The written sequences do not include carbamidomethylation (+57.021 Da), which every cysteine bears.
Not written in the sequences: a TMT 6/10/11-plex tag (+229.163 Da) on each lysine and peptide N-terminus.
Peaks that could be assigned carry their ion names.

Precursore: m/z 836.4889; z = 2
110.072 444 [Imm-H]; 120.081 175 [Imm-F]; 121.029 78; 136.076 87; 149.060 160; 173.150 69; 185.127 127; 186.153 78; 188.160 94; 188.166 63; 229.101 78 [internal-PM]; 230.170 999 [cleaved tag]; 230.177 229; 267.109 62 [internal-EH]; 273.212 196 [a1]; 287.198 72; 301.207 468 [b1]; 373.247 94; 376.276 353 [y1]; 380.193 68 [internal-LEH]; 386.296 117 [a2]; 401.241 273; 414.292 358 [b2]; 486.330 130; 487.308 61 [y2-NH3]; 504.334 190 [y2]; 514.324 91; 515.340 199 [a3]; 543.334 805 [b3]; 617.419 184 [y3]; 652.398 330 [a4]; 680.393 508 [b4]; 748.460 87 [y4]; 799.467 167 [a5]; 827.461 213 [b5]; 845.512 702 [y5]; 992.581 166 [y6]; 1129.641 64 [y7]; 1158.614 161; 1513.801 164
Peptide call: ALEHFPMLQK (confidence 0.99)
Formula: C72[13C]8H128N16[15N]2O18S; Explained intensity: 78%; Bonds covered: 9 of 9; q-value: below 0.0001; Source protein: Glycerol-3-phosphate dehydrogenase, mitochondrial (GPD2, P43304); Position in protein: 200-209; Precursor neutral mass: 1670.963 Da

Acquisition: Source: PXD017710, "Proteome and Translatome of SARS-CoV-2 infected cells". The biological source of the sample is Homo sapiens. Proteolysis was carried out with trypsin. Which instrument and fragmentation? Q Exactive HF and HCD.